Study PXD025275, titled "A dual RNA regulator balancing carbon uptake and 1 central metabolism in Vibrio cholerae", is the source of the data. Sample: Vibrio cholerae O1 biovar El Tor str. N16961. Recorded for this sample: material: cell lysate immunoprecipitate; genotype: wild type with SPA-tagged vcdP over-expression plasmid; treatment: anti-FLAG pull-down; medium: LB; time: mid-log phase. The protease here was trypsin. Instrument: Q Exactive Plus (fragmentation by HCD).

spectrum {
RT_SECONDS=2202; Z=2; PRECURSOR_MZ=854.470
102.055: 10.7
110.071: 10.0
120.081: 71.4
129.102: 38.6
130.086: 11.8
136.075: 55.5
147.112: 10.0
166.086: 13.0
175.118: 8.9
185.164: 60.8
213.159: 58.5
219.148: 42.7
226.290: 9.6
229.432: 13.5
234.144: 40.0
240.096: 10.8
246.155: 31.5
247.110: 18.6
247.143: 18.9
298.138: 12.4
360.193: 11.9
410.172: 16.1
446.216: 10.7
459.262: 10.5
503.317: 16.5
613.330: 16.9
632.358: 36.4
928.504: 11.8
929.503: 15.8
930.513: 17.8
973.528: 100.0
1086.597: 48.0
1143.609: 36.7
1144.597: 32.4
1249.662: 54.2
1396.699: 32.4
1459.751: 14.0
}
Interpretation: VLVM(+15.99)YLGNAVELGVSK
Reliability: 99%
Modified residues: oxidation on M4 | Formula: C77H130N18O23S | Calculated mass: 1706.9277 Da | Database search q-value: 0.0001 | Protein: Oligopeptide ABC transporter, ATP-binding protein (VC_1095, Q9KT10) | Residues: 238-253 | Species: Vibrio cholerae | Measured neutral mass: 1706.925 Da | Residues whose order the peaks leave open: V1-L2, Y5-L6, G7-V10, L12-V14
Matched peaks:
  973.528 y10
  185.164 a2
  213.159 b2
  136.075 Imm-Y
  1249.662 y12
  234.144 y2
  129.102 y1-H2O
  632.358 y6
  1396.699 y13
  247.110 int VM(+15.99)
  503.317 y5
  410.172 int VM(+15.99)Y
  360.193 int LVM(+15.99)
  130.086 y1-NH3
  102.055 Imm-E
  459.262 b4
  147.112 y1